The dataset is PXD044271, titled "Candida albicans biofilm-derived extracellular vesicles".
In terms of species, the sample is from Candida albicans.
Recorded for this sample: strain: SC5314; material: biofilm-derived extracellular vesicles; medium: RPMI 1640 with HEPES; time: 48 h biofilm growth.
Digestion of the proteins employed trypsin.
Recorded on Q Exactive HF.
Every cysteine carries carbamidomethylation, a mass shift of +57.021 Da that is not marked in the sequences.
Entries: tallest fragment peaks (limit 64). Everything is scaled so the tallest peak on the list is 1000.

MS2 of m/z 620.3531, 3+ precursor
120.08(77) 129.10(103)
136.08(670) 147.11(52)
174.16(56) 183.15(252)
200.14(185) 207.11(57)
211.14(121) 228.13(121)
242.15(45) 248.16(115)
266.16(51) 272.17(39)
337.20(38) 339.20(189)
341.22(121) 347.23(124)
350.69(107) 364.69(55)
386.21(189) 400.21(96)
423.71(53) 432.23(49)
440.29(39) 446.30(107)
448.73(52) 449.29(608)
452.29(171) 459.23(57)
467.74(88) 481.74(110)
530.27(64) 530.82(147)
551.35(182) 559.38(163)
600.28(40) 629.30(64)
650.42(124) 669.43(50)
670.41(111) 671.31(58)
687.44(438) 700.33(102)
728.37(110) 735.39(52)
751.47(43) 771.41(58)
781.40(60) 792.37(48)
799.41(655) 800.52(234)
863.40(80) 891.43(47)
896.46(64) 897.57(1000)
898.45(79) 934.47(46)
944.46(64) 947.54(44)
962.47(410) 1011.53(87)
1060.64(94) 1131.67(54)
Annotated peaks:
y(1)+ +K 147.11
y(2)+ +T 248.16
y(3)+ +V 347.23
y(4)+ +V 446.30
y(5)+ +L 559.38
y(6)+ +Q 687.44
y(7)+ +I 800.52
y(8)+ +P 897.57
y(8)++ 449.29
y(9)+ +Y 1060.64
y(9)++ 530.82
y(10)+ +A 1131.67
b(2)+ +KH 266.16
b(5)+ +SEF 629.30
b(6)+ +V 728.37
b(6)++ 364.69
b(7)+ +A 799.41
b(7)++ 400.21
b(8)+ +Y 962.47
b(8)++ 481.74
b(9)++ +P 530.27
y(1)-H2O+ 129.10
y(6)-H2O+ 669.43
y(6)-NH3+ 670.41
y(8)-H2O++ 440.29
b(7)-H2O+ 781.40
b(8)-H2O+ 944.46
a(7)+ 771.41
a(8)+ 934.47
PI-CO internal 183.15
PI internal 211.14
IQ internal 242.15
PIQ internal 339.20
QLV internal 341.22
PIQL internal 452.29
PIQLV internal 551.35
PIQLVV internal 650.42
Imm-F 120.08
Imm-Y 136.08
Candidates:
  KHSEFVAYPIQLVVTK [99%]
Modifications: none | Chemical formula: C88H139N21O23 | Share of listed intensity explained: 80% | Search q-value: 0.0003 | Source protein: Heat shock protein 90 homolog (HSP90, P46598) | Taxon: Candida albicans | Observed mass: 1858.037 Da